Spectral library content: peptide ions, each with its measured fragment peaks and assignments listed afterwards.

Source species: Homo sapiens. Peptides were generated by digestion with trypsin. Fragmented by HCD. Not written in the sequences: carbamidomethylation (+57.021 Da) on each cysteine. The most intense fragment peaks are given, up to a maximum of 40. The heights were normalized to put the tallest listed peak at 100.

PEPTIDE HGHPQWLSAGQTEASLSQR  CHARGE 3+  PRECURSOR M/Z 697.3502
110.073 15 immonium H
130.066 10
159.093 35 immonium W
175.121 15 y1
195.090 26 b2
226.121 20 int. PQ
231.100 9 int. TE
279.135 16 b5^2
314.139 84 b3-18
332.149 29 b3
358.178 19 int. AGQT
372.176 49 b6^2
373.184 12 y3-17
390.213 37 y3
412.201 14 int. PQW
414.722 10
428.718 26 b7^2
463.229 35 b8-18^2
472.235 13 b8^2
498.747 16 b9-18^2
503.299 21 y4
536.266 13 b10^2
557.264 50 b5
590.332 70 y5
661.369 100 y6
715.346 10 b13^2
743.343 25 b6
772.402 10 y7-18
790.413 60 y7
856.431 29 b7
891.461 72 y8
943.466 9 b8
1002.494 9 y9-17
1014.499 12 b9
1019.523 11 y9
1059.525 13 y10-17
1071.523 15 b10
1076.544 30 y10
1147.585 10 y11
1234.612 22 y12
Confidence: 99%

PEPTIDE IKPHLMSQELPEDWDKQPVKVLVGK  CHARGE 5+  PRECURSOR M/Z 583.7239
101.071 5 immonium Q
102.055 8 immonium E
120.081 13
129.102 100 y1-18
130.086 5 y1-17
136.075 7
143.118 4
147.112 7 y1
159.091 5 immonium W
185.164 6
204.134 12 y2
215.139 5
216.098 7 int. SQ
227.102 7 int. PE
235.118 11 int. PH
242.186 7 b2
260.106 5
272.171 9
303.202 6 y3
342.129 9 int. PED
345.140 5 int. SQE
412.192 6
416.286 6 y4
420.288 4 y8^2
468.260 5 b8^2
515.354 5 y5
532.781 18 b9^2
579.988 24 y15^3
589.323 6 b10^2
643.234 5 int. PEDWD
643.449 5 y6
698.917 5 y12^2
756.431 6 y13^2
756.933 7 y13^2 13C
820.951 5 y14^2
823.374 15
839.569 11 y8
869.479 34 y15^2
909.481 9
936.457 4
Confidence: 99%